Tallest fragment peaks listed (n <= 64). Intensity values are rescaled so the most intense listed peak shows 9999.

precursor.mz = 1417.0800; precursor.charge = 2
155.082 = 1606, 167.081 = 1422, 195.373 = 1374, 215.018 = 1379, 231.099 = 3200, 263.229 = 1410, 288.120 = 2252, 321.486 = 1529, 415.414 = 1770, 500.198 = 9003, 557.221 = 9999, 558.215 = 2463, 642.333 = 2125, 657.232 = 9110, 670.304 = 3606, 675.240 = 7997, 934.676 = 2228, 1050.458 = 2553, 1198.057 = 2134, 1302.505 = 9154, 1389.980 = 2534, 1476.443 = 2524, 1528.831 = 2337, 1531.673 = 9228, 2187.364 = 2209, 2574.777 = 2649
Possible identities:
1. GGGGDMAEPSEAGDAPPDDGPPGELGPDGPD, probability 90%
Monoisotopic mass: 2832.1304 Da
Precursor error: +5.3 ppm
Explained intensity: 69%
Organism: Homo sapiens
Measured neutral mass: 2832.145 Da
Residues the ladder does not order: G1-E8, P9-A15, P16-G20, P21-E24, P27-D28, P30-D31
Fragment ions:
155.082 = 1606 = internal-GP, 167.081 = 1422 = ?, 195.373 = 1374 = ?, 215.018 = 1379 = ?, 231.099 = 3200 = y2, 263.229 = 1410 = ?, 288.120 = 2252 = y3, 321.486 = 1529 = ?, 415.414 = 1770 = ?, 500.198 = 9003 = y5, 557.221 = 9999 = y6, 558.215 = 2463 = ?, 642.333 = 2125 = ?, 657.232 = 9110 = b8-H2O, 670.304 = 3606 = y7, 675.240 = 7997 = b8, 934.676 = 2228 = ?, 1050.458 = 2553 = y11, 1198.057 = 2134 = ?, 1302.505 = 9154 = b15, 1389.980 = 2534 = ?, 1476.443 = 2524 = ?, 1528.831 = 2337 = ?, 1531.673 = 9228 = y16, 2187.364 = 2209 = ?, 2574.777 = 2649 = ?

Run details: Sample from Homo sapiens. These are HCD spectra.